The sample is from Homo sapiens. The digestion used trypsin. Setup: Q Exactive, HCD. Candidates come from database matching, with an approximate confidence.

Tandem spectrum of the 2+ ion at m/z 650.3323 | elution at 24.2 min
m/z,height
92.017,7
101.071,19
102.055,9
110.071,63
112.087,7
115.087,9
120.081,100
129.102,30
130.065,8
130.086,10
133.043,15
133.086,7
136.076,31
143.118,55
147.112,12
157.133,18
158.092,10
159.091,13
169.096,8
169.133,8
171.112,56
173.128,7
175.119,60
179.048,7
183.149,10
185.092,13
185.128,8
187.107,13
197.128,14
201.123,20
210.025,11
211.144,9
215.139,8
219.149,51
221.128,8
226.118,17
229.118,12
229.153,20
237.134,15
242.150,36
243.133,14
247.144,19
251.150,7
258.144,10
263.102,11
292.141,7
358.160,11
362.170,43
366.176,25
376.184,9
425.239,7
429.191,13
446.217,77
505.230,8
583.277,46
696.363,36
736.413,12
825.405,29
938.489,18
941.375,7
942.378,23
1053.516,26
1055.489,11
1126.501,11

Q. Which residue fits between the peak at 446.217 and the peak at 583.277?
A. Gap of 137.060 observed, consistent with residue mass 137.059 for histidine (H).

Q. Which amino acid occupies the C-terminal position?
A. Arginine (R).

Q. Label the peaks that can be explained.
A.
120.081 → imm F
446.217 → y4
110.071 → imm H
175.119 → y1
219.149 → a2
583.277 → y5
362.170 → b3
696.363 → y6
825.405 → y7
1053.516 → y9
201.123 → internal DL-CO
247.144 → b2
938.489 → y8
243.133 → internal LE
429.191 → y4-NH3
229.118 → internal DL
263.102 → internal FD
358.160 → internal DLE
158.092 → y1-NH3
102.055 → imm E
376.184 → internal FDL
505.230 → internal FDLE
169.096 → internal PA
215.139 → internal LE-CO
112.087 → imm R-NH3
292.141 → y5(2+)
251.150 → internal LH

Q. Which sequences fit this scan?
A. VFDLELHPACR
ID confidence: 0.99

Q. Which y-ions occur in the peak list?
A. y1, y4, y5, y6, y7, y8 and y9.

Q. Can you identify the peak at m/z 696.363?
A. m/z 696.363 represents y6, namely the last 6 residues (LHPACR), charge 1+.

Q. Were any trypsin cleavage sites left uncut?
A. Zero missed sites.

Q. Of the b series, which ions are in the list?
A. b2 and b3.